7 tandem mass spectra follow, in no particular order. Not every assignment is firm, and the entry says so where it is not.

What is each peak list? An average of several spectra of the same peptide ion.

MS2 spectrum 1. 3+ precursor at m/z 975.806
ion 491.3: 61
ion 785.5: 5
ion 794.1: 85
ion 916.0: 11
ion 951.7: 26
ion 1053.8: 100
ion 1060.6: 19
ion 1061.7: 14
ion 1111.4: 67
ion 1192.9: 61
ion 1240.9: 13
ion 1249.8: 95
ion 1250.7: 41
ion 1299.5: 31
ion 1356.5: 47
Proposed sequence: TINVNYDGFAEDVRVGDELLVDGGMAR
Confidence: strong
Fragment matches:
| m/z | ion |
|---|---|
| 491.3 | y5 |
| 794.1 | y15++ |
| 916.0 | y17++ |
| 951.7 | y18++ |
| 1053.8 | y20++ |
| 1060.6 | y10 |
| 1061.7 | y10 isotope |
| 1111.4 | y21++ or b20++ |
| 1192.9 | y22++ |
| 1240.9 | y23-H2O++ or y23-NH3++ |
| 1249.8 | y23++ |
| 1299.5 | y24++ |
| 1356.5 | y25++ |

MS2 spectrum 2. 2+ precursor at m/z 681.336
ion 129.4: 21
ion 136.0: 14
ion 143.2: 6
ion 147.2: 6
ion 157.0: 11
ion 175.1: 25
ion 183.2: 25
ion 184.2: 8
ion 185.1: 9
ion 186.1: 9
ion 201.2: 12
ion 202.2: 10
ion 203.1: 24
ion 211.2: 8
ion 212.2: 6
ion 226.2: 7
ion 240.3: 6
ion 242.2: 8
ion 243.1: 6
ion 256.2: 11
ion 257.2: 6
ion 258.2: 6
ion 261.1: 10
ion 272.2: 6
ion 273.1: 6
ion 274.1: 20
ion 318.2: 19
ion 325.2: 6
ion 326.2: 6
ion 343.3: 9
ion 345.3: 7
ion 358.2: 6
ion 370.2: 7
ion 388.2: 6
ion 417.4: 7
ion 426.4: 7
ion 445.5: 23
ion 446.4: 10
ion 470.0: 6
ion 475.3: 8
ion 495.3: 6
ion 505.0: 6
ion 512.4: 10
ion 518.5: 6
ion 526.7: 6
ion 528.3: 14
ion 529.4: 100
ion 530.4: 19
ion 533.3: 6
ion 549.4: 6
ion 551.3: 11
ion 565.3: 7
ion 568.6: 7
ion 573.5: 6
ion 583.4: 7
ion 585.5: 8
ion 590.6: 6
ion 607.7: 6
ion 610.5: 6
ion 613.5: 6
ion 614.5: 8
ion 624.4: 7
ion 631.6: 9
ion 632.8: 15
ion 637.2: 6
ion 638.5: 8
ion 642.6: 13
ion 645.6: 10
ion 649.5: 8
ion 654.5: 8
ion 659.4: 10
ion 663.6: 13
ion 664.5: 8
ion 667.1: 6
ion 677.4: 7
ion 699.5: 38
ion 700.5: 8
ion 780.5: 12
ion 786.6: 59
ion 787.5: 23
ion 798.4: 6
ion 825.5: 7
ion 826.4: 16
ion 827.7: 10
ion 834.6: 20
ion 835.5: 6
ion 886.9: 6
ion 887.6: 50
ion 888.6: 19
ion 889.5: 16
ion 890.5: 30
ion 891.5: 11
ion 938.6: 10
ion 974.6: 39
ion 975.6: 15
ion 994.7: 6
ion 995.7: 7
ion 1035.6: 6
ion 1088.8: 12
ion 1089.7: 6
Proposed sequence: SDANSTSGLPSAVR
Confidence: very strong
Fragment matches:
| m/z | ion |
|---|---|
| 175.1 | a2 or y1 |
| 185.1 | b2-H2O |
| 203.1 | b2 |
| 256.2 | b3-H2O |
| 274.1 | b3 |
| 345.3 | y3 |
| 370.2 | b4-H2O |
| 388.2 | b4 |
| 475.3 | b5 |
| 512.4 | y5-NH3 |
| 529.4 | y5 |
| 530.4 | y5 isotope |
| 624.4 | y6-H2O |
| 642.6 | y6 |
| 699.5 | y7 |
| 700.5 | y7 isotope |
| 786.6 | y8 |
| 787.5 | y8 isotope |
| 887.6 | y9 |
| 888.6 | y9 isotope |
| 974.6 | y10 |
| 975.6 | y10 isotope |
| 1088.8 | y11 |
| 1089.7 | y11 isotope |

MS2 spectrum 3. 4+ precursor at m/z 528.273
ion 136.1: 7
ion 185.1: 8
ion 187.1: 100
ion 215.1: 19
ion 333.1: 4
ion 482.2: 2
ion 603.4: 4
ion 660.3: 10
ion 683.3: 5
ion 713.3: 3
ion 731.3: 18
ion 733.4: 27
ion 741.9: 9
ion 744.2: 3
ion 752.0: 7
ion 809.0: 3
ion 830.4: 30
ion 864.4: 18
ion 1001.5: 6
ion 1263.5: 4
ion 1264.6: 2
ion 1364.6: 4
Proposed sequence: TLIAPNHTC(cam)THMLNFALR
Confidence: weak
Fragment matches:
| m/z | ion |
|---|---|
| 187.1 | a2 |
| 215.1 | b2 |
| 603.4 | y5-NH3 |
| 733.4 | y6 |
| 741.9 | y12-H2O++ |
| 830.4 | b8-H2O |
| 864.4 | y7 |
| 1001.5 | y8 |

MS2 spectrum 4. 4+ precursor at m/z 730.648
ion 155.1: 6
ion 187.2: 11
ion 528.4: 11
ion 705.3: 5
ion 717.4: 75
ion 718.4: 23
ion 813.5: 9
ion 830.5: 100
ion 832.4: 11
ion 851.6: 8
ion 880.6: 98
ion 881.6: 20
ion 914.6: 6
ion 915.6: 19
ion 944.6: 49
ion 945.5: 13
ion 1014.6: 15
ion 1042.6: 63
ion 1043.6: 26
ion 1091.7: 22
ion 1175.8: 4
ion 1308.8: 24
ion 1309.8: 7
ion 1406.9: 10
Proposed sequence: RLM(ox)ANDILVVSGDLVTDVLPGAVAATHR
Confidence: weak
Fragment matches:
| m/z | ion |
|---|---|
| 717.4 | b6 |
| 718.4 | b6 isotope |
| 813.5 | b7-NH3 |
| 830.5 | b7 |
| 1014.6 | a9 |
| 1042.6 | b9 |
| 1043.6 | b9 isotope |
| 1091.7 | y11 |
| 1406.9 | y14 |

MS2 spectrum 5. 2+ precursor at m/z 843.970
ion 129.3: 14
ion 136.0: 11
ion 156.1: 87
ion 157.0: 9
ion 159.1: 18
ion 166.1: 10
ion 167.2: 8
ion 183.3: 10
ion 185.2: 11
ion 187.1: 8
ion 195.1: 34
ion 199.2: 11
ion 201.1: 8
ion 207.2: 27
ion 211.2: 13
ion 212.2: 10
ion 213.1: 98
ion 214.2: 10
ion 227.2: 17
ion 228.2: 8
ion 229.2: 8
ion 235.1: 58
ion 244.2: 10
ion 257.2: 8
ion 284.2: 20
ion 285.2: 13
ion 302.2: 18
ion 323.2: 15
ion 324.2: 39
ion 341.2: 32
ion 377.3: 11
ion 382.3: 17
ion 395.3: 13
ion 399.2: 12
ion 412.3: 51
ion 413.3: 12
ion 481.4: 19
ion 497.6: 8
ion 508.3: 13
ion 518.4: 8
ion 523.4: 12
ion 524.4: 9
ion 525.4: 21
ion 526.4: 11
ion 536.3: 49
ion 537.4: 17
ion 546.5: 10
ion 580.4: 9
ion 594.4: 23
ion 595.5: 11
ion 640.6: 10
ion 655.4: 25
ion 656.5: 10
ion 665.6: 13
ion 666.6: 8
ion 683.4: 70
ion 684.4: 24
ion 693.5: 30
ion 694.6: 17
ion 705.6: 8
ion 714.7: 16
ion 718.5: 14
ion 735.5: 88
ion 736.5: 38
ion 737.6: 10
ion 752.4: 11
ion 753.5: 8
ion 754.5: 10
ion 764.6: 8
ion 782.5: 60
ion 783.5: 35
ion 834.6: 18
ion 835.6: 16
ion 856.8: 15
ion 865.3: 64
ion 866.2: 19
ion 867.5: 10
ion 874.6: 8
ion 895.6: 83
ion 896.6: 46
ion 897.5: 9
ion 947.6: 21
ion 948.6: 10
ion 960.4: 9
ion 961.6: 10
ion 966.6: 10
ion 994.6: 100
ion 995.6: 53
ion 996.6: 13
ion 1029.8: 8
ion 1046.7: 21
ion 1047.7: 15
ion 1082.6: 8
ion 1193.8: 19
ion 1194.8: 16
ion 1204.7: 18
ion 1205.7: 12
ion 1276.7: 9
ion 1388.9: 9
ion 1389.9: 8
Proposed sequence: STAPHFVLVPLLAQGH
Confidence: very strong
Fragment matches:
| m/z | ion |
|---|---|
| 156.1 | y1 |
| 195.1 | y2-H2O |
| 213.1 | y2 |
| 323.2 | y3-H2O |
| 341.2 | y3 |
| 412.3 | y4 |
| 413.3 | y4 isotope |
| 508.3 | y5-NH3 |
| 525.4 | y5 |
| 714.7 | y13++ |
| 735.5 | y7 |
| 736.5 | y7 isotope |
| 834.6 | y8 |
| 947.6 | y9 |
| 948.6 | y9 isotope |
| 1029.8 | y10-NH3 |
| 1046.7 | y10 |
| 1047.7 | y10 isotope |
| 1193.8 | y11 |
| 1194.8 | y11 isotope |

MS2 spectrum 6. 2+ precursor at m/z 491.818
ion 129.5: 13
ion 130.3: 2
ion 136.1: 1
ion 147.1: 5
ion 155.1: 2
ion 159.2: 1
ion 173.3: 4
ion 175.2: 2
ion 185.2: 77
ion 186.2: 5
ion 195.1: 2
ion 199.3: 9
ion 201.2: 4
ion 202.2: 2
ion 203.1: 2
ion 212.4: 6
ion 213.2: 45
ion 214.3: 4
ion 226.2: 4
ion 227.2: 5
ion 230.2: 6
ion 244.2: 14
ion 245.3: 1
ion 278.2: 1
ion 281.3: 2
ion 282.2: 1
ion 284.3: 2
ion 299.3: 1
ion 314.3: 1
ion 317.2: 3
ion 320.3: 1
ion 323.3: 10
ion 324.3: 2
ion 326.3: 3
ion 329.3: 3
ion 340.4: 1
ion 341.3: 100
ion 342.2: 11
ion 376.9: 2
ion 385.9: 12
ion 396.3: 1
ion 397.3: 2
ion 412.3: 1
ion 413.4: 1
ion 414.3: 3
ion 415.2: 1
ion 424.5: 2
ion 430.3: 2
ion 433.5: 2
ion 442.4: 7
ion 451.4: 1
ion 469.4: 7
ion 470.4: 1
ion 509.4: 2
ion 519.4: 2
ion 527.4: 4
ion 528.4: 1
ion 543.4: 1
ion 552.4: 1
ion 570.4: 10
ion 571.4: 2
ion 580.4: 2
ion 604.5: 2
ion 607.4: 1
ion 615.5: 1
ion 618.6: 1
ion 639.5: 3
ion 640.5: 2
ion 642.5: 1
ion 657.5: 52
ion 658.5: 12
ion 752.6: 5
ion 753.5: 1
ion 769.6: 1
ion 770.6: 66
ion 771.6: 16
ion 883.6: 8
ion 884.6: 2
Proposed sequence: VLLSTKPPK
Confidence: very strong
Fragment matches:
| m/z | ion |
|---|---|
| 147.1 | y1 |
| 185.2 | a2 |
| 213.2 | b2 |
| 226.2 | y2-H2O |
| 227.2 | y2-NH3 |
| 244.2 | y2 |
| 323.3 | y3-H2O |
| 326.3 | b3 |
| 329.3 | y6++ |
| 341.3 | y3 |
| 385.9 | y7++ |
| 442.4 | y8++ |
| 469.4 | y4 |
| 470.4 | y4 isotope |
| 570.4 | y5 |
| 571.4 | y5 isotope |
| 639.5 | y6-H2O |
| 657.5 | y6 |
| 658.5 | y6 isotope |
| 752.6 | y7-H2O |
| 770.6 | y7 |
| 771.6 | y7 isotope |
| 883.6 | y8 |
| 884.6 | y8 isotope |

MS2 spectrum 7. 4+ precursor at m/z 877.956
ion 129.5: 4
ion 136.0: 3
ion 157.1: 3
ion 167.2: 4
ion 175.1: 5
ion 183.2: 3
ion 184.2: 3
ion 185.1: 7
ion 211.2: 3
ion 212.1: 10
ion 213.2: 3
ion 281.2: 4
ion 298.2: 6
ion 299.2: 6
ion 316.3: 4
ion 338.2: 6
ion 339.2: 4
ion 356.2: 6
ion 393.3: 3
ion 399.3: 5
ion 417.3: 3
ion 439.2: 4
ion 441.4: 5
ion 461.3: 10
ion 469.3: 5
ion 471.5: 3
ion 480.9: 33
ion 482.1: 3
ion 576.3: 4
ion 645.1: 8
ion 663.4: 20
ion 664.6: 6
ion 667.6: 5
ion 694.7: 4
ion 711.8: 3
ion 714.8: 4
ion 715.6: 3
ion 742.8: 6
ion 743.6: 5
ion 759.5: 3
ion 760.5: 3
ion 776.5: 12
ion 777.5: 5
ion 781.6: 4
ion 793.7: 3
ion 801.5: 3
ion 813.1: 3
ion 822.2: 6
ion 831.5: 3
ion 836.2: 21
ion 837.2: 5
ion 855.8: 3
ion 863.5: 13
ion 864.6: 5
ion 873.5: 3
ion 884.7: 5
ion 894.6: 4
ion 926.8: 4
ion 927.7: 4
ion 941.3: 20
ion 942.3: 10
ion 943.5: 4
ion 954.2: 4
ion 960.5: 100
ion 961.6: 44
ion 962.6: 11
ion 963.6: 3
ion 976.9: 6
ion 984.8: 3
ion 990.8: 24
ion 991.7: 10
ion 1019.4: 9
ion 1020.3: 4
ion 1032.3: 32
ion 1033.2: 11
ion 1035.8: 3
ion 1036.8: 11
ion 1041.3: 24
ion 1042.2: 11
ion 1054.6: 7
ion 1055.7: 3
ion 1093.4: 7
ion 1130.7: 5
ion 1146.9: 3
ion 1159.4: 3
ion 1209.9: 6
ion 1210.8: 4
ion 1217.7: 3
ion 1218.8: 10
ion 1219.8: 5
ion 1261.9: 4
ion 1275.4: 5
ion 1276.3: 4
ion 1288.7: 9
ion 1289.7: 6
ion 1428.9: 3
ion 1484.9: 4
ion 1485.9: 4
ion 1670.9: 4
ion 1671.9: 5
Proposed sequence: TTLTIHNLC(cam)PHPVWPLVTPNSGLPSISDNTAR
Confidence: very strong
Fragment matches:
| m/z | ion |
|---|---|
| 185.1 | b2-H2O |
| 298.2 | b3-H2O |
| 316.3 | b3 |
| 399.3 | b4-H2O |
| 417.3 | b4 |
| 461.3 | y4 |
| 480.9 | y9++ |
| 576.3 | y5 |
| 663.4 | y6 |
| 664.6 | y6 isotope |
| 776.5 | y7 |
| 777.5 | y7 isotope |
| 781.6 | b7 |
| 836.2 | b14++ |
| 863.5 | y8 |
| 864.6 | y8 isotope |
| 894.6 | b8 |
| 941.3 | b16++ |
| 960.5 | y9 |
| 961.6 | y9 isotope |
| 990.8 | b17++ |
| 1032.3 | b18-H2O++ |
| 1041.3 | b18++ |
| 1054.6 | b9 |
| 1130.7 | y11 |
| 1217.7 | y12 |
| 1218.8 | b22++ |
| 1275.4 | b23++ |
| 1288.7 | b11 |
| 1289.7 | b11 isotope |
| 1428.9 | y14 |
| 1484.9 | b13 |
| 1485.9 | b13 isotope |
| 1670.9 | b14 |
| 1671.9 | b14 isotope |

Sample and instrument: This one is from Zea mays. Note that fragmentation was by HCD. Fragment tolerance: 0.5 m/z.